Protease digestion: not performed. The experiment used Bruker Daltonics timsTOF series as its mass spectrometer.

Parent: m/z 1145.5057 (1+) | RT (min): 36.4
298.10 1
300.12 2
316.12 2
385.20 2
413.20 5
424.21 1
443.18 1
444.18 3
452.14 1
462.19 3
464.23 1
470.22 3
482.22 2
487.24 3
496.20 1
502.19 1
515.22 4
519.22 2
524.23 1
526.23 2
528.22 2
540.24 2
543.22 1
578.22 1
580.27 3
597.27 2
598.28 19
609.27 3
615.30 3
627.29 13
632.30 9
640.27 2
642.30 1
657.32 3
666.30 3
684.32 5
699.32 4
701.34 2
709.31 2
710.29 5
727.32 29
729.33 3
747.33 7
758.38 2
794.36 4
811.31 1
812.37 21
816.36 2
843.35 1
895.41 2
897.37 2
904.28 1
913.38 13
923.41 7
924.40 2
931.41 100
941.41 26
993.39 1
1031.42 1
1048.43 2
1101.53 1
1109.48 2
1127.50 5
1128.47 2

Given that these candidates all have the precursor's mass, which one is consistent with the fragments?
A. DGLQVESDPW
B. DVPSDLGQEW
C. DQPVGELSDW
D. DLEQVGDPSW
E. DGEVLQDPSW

DVPSDLGQEW, listed as B.

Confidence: 99%
Fragment ions: 300.12 = internal PSD; 316.12 = y2-H2O; 413.20 = internal PSDL; 444.18 = y3-H2O; 462.19 = y3; 470.22 = internal PSDLG; 496.20 = b5-H2O; 598.28 = internal PSDLGQ; 627.29 = b6; 632.30 = y5; 666.30 = b7-H2O; 684.32 = b7; 747.33 = y6; 794.36 = b8-H2O; 812.37 = b8; 923.41 = b9-H2O; 924.40 = b9-NH3; 931.41 = y8; 941.41 = b9; 1127.50 = precursor-H2O; 1128.47 = precursor-NH3